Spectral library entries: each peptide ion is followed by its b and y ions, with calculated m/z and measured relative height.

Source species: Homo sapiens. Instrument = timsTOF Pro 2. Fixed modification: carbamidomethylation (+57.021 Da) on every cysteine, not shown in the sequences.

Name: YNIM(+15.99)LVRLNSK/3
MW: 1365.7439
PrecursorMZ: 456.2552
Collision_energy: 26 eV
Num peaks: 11
278.114 41 b2
348.188 68 y3
358.724 55 y6^2
415.266 82 y7^2
488.784 100 y8^2
545.326 96 y9^2
602.348 88 y10^2
617.373 52 y5
716.441 71 y6
829.525 52 y7
976.561 41 y8

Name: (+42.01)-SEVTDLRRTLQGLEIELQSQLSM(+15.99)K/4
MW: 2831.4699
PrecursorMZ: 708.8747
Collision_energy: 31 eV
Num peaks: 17
355.181 88 y6^2
381.180 69 y3
494.264 58 y4
596.816 11 y10^2
622.323 34 y5
671.360 100 b11^2
709.355 96 y6
756.412 49 b13^2
820.934 62 b14^2
837.413 62 y7
843.421 5 b7
866.961 64 y15^2
877.476 37 b15^2
941.997 71 b16^2
950.498 43 y8
998.539 59 b17^2
1079.540 46 y9

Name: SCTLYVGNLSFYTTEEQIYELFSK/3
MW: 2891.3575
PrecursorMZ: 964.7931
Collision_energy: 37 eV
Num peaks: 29
234.145 52 y2
248.070 63 b2
349.118 53 b3
381.213 61 y3
462.202 48 b4
494.297 88 y4
578.798 55 y9^2
625.265 43 b5
693.843 54 y11^2
724.333 50 b6
744.367 72 y12^2
786.403 88 y6
825.898 58 y13^2
895.398 35 b8
899.433 55 y14^2
899.487 31 y7
942.949 59 y15^2
999.491 43 y16^2
1008.482 13 b9
1027.546 32 y8
1056.512 100 y17^2
1085.023 31 y18^2
1095.514 46 b10
1156.589 44 y9
1216.089 91 y20^2
1285.631 32 y10
1386.679 59 y11
1405.646 52 b12
1487.726 31 y12

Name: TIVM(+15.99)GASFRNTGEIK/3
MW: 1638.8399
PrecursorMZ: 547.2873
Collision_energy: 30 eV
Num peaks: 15
215.139 82 b2
260.197 43 y2
446.261 57 y4
547.277 58 b10^2
547.309 45 y5
561.799 44 y10^2
590.309 48 y11^2
661.352 33 y6
663.827 100 y12^2
676.333 61 b7
713.361 80 y13^2
817.453 13 y7
964.521 10 y8
1093.546 40 b10
1179.612 20 y11

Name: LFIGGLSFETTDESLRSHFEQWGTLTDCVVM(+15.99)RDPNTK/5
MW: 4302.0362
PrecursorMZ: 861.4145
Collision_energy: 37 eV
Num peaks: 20
261.160 82 b2
374.244 21 b3
431.265 30 b4
459.256 33 y4
488.287 69 b5
601.371 22 b6
618.297 57 y10^2
688.403 21 b7
726.334 46 y12^2
730.384 16 y6
782.877 19 y13^2
835.471 16 b8
861.911 38 y15^2
954.951 54 y16^2
995.997 100 b18^2
1083.501 49 y18^2
1134.053 28 b20^2
1198.082 31 b21^2
1235.587 43 y10
1269.081 50 y21^2

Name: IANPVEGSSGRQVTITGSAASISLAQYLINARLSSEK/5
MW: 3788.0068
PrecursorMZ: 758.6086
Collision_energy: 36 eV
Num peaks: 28
299.171 61 b3
396.224 53 b4
495.293 37 b5
624.335 35 b6
647.362 100 y11^2
648.339 70 b13^2
698.863 75 b14^2
711.391 72 y12^2
746.910 57 y13^2
755.405 36 b15^2
803.452 74 y14^2
805.928 33 b16^2
834.439 70 b17^2
846.968 53 y15^2
877.955 63 b18^2
903.510 53 y16^2
904.485 46 y8
913.474 96 b19^2
982.544 54 y18^2
992.508 50 b21^2
1017.569 39 y9
1090.089 54 y21^2
1130.653 37 y10
1140.613 31 y22^2
1184.627 43 b25^2
1247.679 65 y24^2
1293.716 11 y11
1295.670 11 b13

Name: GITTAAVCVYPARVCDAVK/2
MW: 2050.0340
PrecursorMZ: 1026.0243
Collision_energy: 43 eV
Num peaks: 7
317.218 100 y3
614.351 35 b7
873.450 99 b9
1015.535 34 y9
1036.513 94 b10
1178.599 76 y10
1437.698 56 y12

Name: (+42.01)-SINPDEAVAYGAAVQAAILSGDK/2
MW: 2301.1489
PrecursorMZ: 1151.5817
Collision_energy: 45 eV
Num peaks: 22
357.177 69 b3
519.277 64 y5
569.257 51 b5
632.361 76 y6
698.299 44 b6
703.398 58 y7
769.336 65 b7
774.436 34 y8
868.405 82 b8
902.494 37 y9
939.442 48 b9
1001.563 85 y10
1072.600 66 y11
1102.505 35 b10
1143.637 100 y12
1159.527 37 b11
1200.658 100 y13
1230.564 41 b12
1301.601 50 b13
1363.722 37 y14
1434.759 27 y15
1533.827 47 y16

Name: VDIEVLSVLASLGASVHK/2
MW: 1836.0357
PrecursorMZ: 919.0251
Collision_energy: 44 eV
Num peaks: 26
284.172 23 y2
328.187 30 b3
383.240 18 y3
457.229 82 b4
470.272 29 y4
541.309 20 y5
556.298 26 b5
598.331 62 y6
669.382 8 b6
711.415 28 y7
756.414 25 b7
798.447 82 y8
855.482 5 b8
869.484 46 y9
968.566 33 b9
982.568 100 y10
1039.603 11 b10
1081.636 17 y11
1168.668 40 y12
1239.719 10 b12
1281.753 40 y13
1296.741 12 b13
1367.778 10 b14
1380.821 11 y14
1509.864 12 y15
1690.937 16 b17